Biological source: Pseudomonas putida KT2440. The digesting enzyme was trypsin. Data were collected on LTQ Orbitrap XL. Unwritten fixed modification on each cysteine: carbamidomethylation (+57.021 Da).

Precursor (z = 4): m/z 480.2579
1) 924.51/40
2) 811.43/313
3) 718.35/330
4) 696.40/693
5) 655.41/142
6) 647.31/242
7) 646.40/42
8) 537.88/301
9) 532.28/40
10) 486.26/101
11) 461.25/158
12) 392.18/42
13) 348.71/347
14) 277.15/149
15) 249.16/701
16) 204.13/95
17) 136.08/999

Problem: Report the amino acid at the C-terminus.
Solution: Lysine, symbol K.

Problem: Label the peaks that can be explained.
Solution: 486.26 = y4; 696.40 = y6; 348.71 = y6++; 811.43 = y7; 924.51 = y8; 461.25 = b4; 532.28 = b5; 647.31 = b6; 718.35 = b7; 249.16 = int(IY-CO); 277.15 = int(IY); 392.18 = int(YLD); 136.08 = Imm-Y

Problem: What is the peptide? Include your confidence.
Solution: KANFADAIYLDPLTHTK
Confidence: almost certain

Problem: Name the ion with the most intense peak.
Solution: m/z 136.08 is due to Imm-Y, that is, the immonium ion of tyrosine.

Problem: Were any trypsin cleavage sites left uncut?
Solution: 1 missed: after K1.

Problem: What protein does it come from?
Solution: Branched-chain-amino-acid aminotransferase (ilvE, Q88H54), residues 200 to 216.

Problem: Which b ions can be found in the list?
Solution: b4, b5, b6 and b7.